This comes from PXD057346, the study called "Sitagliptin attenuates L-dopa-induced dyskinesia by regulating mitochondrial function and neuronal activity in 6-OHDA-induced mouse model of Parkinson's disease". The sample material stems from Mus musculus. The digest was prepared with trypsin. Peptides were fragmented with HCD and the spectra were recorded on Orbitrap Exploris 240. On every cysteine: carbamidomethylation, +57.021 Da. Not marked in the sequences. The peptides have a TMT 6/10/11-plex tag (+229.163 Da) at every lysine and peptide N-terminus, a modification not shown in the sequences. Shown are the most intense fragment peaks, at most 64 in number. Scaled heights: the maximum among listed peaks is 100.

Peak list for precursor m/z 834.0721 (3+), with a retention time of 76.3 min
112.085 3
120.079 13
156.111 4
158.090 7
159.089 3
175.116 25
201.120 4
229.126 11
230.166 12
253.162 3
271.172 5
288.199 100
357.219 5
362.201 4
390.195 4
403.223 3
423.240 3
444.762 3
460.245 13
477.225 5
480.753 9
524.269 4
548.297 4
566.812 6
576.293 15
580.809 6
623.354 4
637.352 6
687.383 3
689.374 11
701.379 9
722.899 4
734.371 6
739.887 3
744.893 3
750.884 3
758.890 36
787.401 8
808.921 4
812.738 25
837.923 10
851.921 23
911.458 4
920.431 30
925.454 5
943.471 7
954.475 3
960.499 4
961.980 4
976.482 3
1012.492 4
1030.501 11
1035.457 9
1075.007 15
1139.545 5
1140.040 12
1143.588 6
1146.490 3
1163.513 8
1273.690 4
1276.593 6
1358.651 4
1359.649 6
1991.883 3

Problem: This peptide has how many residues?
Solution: A total of 19 residues.

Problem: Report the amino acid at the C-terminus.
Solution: R (arginine).

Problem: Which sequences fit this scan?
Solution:
1. CSVIRDSLLQDGEFTM(ox)DLR [99%]

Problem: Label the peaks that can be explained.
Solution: {"112.085": "R-NH3 immonium", "120.079": "F immonium", "158.090": "y1-NH3", "175.116": "y1", "201.120": "internal SL", "230.166": "cleaved tag", "271.172": "y2-NH3", "288.199": "y2", "362.201": "a1", "390.195": "b1", "403.223": "y3", "423.240": "b5++", "477.225": "b2", "480.753": "b6++", "524.269": "b7++", "548.297": "a3", "576.293": "b3", "580.809": "b8++", "637.352": "b9++", "689.374": "b4", "701.379": "b10++", "734.371": "y6-CH4SO", "758.890": "b11++", "787.401": "b12++", "812.738": "precursor-CH4SO+++", "851.921": "b13++", "920.431": "y8-CH4SO", "925.454": "b14++", "943.471": "b6-NH3", "960.499": "b6", "1012.492": "y17++", "1030.501": "b7-NH3", "1035.457": "y9-CH4SO", "1143.588": "b8-NH3", "1163.513": "y10-CH4SO", "1273.690": "b9", "1276.593": "y11-CH4SO"}

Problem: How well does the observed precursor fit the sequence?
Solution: m/z calculated: 834.0840. Resulting error: -14.2 ppm.

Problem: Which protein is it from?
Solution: Profilin-1 (Pfn1, P62962), residues 71 to 89.